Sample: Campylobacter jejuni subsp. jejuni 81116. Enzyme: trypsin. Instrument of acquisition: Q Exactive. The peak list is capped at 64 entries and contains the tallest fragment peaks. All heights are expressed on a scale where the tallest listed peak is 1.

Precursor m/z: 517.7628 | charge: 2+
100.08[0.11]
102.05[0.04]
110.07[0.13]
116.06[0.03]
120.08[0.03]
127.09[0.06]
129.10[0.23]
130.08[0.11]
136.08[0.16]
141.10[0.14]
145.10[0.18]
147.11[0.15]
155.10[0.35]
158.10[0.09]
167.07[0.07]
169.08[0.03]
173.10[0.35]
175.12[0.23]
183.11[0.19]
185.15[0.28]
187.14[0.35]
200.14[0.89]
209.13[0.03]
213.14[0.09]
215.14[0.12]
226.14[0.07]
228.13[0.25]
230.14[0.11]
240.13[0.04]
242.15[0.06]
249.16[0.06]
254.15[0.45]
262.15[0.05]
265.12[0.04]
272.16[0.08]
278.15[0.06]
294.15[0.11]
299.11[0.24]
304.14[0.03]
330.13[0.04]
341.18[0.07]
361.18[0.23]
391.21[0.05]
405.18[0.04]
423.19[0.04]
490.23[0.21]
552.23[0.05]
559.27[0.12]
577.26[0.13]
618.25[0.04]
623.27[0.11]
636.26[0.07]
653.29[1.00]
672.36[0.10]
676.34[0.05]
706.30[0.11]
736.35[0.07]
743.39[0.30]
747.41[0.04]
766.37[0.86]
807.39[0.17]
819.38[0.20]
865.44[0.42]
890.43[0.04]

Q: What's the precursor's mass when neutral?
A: With 1.00728 as the proton mass, (m/z − 1.00728) × 2 = 1033.511 Da.

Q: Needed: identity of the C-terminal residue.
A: Lysine, written K.

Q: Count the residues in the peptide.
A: Residue count: 9.

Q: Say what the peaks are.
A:
y1 147.11
y2 294.15
y3 423.19
y4 552.23
y5 623.27
y6 736.35
y7 807.39
b2 228.13
y1-H2O 129.10
y3-H2O 405.18
y5-CH4SO 559.27
y6-CH4SO 672.36
y7-CH4SO 743.39
a2 200.14

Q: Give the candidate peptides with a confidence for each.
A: {"NIALAEEM[+15.9949]K": "99%"}

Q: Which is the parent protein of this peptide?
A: Heterodisulfide reductase subunit B (D0Y30_06235, A0A5T2BIB8), residues 64 to 72; number of other genes with the same peptide: 16.

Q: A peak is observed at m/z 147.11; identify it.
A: m/z 147.11 is y1: the last residue (K), charge 1+.

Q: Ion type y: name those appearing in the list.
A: y1, y2, y3, y4, y5, y6 and y7.

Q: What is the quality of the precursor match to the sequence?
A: The deviation from the calculated m/z of 517.7630 is -0.3 ppm.